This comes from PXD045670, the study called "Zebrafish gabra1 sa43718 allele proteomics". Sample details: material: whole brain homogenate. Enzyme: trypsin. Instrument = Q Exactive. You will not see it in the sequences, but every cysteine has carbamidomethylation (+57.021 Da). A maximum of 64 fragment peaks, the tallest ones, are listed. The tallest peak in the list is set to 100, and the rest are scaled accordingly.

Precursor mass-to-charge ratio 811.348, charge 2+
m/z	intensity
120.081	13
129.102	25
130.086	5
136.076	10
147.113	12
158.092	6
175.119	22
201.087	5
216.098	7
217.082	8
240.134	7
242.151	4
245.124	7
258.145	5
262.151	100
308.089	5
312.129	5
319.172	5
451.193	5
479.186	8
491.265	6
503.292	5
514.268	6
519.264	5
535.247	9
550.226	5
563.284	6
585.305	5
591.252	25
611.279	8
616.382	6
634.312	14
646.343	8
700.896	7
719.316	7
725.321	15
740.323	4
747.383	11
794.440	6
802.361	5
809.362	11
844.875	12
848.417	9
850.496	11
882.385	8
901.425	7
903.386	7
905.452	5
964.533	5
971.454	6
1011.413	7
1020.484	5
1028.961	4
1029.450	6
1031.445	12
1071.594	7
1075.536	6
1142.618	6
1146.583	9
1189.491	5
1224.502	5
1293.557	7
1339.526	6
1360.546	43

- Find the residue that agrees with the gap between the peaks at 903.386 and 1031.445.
  Taking the difference yields 128.059, in agreement with glutamine (Q), residue mass 128.059.

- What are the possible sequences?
  GDRFDQYESFDSR 0.99

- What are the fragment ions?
  175.12 = y1, 262.15 = y2, 611.28 = y5, 740.32 = y6, 903.39 = y7, 1031.45 = y8, 725.32 = y11²⁺, 591.25 = b5, 719.32 = b6, 1011.41 = b8, 1360.55 = b11, 158.09 = y1-NH3, 245.12 = y2-NH3, 312.13 = b3-NH3, 217.08 = internal ES, 120.08 = imm(F), 136.08 = imm(Y)

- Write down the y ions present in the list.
  y1, y2, y5, y6, y7, y8 and y11.

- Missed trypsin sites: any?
  Uncut after R3; total 1.

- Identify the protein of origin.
  A kinase (PRKA) anchor protein 8-like (akap8l, A0A0H2UKW6), residues 97 to 109.

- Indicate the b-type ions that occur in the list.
  b5, b6, b8 and b11.